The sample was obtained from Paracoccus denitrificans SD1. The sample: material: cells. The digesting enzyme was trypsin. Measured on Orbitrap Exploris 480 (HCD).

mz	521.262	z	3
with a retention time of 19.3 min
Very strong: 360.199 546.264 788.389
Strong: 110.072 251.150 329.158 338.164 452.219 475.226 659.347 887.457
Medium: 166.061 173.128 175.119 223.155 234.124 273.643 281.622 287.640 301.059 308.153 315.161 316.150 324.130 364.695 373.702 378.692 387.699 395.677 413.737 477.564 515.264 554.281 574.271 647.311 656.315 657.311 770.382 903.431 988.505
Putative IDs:
1. LHDAHTVELADGQR (confidence 0.99)
Theoretical neutral mass: 1560.7645 Da
Share of listed intensity explained: 77%
Cleavages seen: 9 of 13
From protein: NADPH-glutathione reductase (Pden_3669, A1B892)
Location: 118-131
Species: Paracoccus denitrificans
Order not fixed by the main ion series: L1-H2, D3-H5, G12-Q13
Labelled peaks: 110.072 = immonium H; 175.119 = y1; 223.155 = a2; 251.150 = b2; 287.640 = b5++; 324.130 = int HDA; 329.158 = b6-H2O++; 338.164 = b6++; 360.199 = y3; 378.692 = b7-H2O++; 387.699 = b7++; 452.219 = b8++; 475.226 = y4; 546.264 = y5; 554.281 = y10-H2O++; 574.271 = b5; 647.311 = y12-H2O++; 656.315 = y12++; 657.311 = b6-H2O; 659.347 = y6; 770.382 = y7-H2O; 788.389 = y7; 887.457 = y8; 903.431 = b8; 988.505 = y9